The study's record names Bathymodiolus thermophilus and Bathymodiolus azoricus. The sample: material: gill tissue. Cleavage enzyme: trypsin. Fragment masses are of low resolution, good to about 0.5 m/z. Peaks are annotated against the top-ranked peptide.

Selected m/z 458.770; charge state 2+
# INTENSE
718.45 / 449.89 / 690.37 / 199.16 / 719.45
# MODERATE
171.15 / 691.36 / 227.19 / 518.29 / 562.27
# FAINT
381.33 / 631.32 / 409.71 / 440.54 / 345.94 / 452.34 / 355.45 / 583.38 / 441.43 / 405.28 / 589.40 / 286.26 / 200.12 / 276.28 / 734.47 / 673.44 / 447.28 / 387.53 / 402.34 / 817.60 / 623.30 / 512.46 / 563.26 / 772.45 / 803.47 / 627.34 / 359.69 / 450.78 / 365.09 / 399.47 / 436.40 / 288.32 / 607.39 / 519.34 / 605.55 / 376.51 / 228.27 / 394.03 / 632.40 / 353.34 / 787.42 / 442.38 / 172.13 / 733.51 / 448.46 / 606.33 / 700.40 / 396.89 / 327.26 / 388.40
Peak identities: 718.45 [y(6)] | 449.89 [precursor-H2O(2+)] | 199.16 [b(2)] | 719.45 [y(6) isotope] | 171.15 [a(2)] | 518.29 [y(4)] | 381.33 [b(4)-H2O] | 631.32 [y(5)] | 405.28 [y(3)] | 286.26 [b(3)] | 519.34 [y(4) isotope] | 632.40 [y(5) isotope]
Peptide: VVSILEEK
Assignment confidence: 0.98
Not ruled out: -
Modified residues: none; Molecular formula: C41H73N9O14; Calculated monoisotopic mass: 915.5277 Da; Explained intensity: 65%; Backbone bonds with an ion: 4 of 7; Observed mass: 915.525 Da